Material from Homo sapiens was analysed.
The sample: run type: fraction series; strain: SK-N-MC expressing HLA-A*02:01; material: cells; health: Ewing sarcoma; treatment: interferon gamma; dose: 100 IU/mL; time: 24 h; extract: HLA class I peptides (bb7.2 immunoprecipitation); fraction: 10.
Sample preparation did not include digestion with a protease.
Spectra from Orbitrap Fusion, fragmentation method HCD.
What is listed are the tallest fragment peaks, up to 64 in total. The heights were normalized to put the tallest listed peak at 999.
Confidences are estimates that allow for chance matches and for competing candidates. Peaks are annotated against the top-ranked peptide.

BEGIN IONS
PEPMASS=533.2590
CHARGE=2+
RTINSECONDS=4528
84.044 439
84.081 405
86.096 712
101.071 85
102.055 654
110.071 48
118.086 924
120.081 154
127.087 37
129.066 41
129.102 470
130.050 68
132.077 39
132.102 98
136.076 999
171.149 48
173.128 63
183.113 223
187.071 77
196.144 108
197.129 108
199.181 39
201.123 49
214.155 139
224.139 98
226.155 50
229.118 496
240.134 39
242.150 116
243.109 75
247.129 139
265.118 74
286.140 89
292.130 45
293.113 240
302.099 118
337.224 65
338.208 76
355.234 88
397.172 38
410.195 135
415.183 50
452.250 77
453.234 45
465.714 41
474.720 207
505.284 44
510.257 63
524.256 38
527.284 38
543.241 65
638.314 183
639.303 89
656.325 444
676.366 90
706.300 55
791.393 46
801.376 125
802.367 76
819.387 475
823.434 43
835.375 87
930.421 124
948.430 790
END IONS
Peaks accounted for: 118.086 (y1 +V) | 247.129 (y2 +E) | 410.195 (y3 +Y) | 242.150 (b2 +QL) | 355.234 (b3 +L) | 527.284 (b5 +DG) | 656.325 (b6 +E) | 819.387 (b7 +Y) | 948.430 (b8 +E) | 229.118 (y2-18) | 224.139 (b2-18) | 337.224 (b3-18) | 338.208 (b3-17) | 452.250 (b4-18) | 453.234 (b4-17) | 510.257 (b5-17) | 638.314 (b6-18) | 639.303 (b6-17) | 801.376 (b7-18) | 802.367 (b7-17) | 930.421 (b8-18) | 101.071 (a1) | 214.155 (a2) | 791.393 (a7) | 524.256 (prec-18^2) | 187.071 (int. GE) | 265.118 (int. EY-28) | 286.140 (int. LDG) | 293.113 (int. EY) | 302.099 (int. DGE) | 415.183 (int. LDGE) | 84.044 (E-18 immonium) | 86.096 (L/I immonium) | 102.055 (E immonium) | 136.076 (Y immonium)
ID: QLLDGEYEV
Chance of being right: 0.99
PTMs: none
Elemental formula: C47H72N10O18
Monoisotopic mass: 1064.5026 Da
Share of listed intensity explained: 75%
Cleavages seen: 6 of 8
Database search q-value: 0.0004
From protein: Polycomb protein SUZ12 (SUZ12, Q15022)
Residues the ladder does not order: Q1-L2, D4-G5